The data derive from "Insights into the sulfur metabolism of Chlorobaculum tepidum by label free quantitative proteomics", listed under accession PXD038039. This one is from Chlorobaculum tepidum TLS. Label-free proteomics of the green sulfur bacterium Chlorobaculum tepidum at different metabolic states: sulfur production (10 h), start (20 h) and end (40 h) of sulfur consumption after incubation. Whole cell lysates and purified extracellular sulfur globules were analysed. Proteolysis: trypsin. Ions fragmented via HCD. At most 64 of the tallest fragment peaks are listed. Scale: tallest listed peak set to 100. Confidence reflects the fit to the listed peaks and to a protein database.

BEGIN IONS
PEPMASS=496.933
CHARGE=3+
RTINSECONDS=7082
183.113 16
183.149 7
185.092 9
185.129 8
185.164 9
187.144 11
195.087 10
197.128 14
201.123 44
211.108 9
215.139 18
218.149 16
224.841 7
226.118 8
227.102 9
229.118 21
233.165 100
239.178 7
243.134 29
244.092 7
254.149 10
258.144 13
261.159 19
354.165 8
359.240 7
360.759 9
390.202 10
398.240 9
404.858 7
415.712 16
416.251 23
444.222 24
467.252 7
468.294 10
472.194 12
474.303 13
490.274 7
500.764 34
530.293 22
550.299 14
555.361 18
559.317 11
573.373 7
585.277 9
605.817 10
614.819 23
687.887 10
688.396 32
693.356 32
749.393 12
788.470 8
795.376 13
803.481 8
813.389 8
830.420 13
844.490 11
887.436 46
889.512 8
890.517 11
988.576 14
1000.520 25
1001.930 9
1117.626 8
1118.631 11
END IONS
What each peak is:
| m/z | ion |
|---|---|
| 195.087 | int(GH) |
| 201.123 | y2-NH3 |
| 211.108 | int(EV-H2O) |
| 215.139 | int(LE-CO) |
| 218.149 | y2 |
| 229.118 | int(EV) |
| 233.165 | a2 |
| 243.134 | int(LE) |
| 261.159 | b2 |
| 390.202 | b3 |
| 398.240 | y4-H2O |
| 415.712 | y7++ |
| 416.251 | y4 |
| 444.222 | y8++ |
| 472.194 | int(GHYN) |
| 500.764 | y9++ |
| 530.293 | y5 |
| 550.299 | y10++ |
| 605.817 | y11-H2O++ |
| 614.819 | y11++ |
| 693.356 | y6 |
| 813.389 | y7-NH3 |
| 830.420 | y7 |
| 887.436 | y8 |
| 1000.520 | y9 |
ID: FLEVLGHYNPTAK [very high, 99%]
Mods: none | Theoretical neutral mass: 1487.7773 Da | Intensity explained: 59% | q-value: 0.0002 | Protein: Small ribosomal subunit protein bS16 (rpsP, Q8KD88) | Residues: 32-44 | Organism: Chlorobaculum tepidum | Residues whose order the peaks leave open: F1-L2, P10-T11, A12-K13